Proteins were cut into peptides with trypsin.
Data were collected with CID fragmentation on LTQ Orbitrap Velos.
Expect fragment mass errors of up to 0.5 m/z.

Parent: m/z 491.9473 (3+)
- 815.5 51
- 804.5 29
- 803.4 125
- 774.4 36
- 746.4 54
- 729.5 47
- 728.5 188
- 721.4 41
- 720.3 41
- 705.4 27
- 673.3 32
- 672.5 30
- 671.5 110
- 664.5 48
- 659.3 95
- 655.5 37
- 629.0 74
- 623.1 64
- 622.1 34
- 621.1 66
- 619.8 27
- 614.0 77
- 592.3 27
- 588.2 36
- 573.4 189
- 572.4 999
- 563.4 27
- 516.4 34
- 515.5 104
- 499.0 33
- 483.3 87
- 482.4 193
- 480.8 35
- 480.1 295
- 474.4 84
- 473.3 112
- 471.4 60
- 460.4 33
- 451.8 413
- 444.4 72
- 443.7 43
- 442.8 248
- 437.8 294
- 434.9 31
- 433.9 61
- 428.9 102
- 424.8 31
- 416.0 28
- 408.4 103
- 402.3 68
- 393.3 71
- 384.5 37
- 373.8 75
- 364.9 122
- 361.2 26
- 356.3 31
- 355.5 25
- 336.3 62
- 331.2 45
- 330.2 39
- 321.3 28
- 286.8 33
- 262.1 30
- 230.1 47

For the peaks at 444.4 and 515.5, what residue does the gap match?
Here the gap is 71.1, a match for alanine (A) with its residue mass of 71.0.

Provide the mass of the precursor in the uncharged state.
First m/z − 1.00728, then × 3: 1472.820 Da.

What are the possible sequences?
TKTEQASGVGALIAK
Confidence: 99%

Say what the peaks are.
230.1 b2, 336.3 y7 2+, 364.9 y8 2+ or b7-H2O 2+, 408.4 y9 2+, 442.8 b9-H2O 2+, 444.4 y4, 451.8 b9 2+, 480.1 b10 2+, 515.5 y5, 516.4 y5 isotope, 659.3 b6, 671.5 y7, 672.5 y7 isotope, 728.5 y8, 729.5 y8 isotope, 746.4 b7, 803.4 b8, 804.5 b8 isotope, 815.5 y9

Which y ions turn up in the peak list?
y4, y5, y7, y8 and y9.

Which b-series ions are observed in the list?
b2, b6, b7, b8, b9 and b10.

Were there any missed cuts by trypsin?
The count is 1, after K2.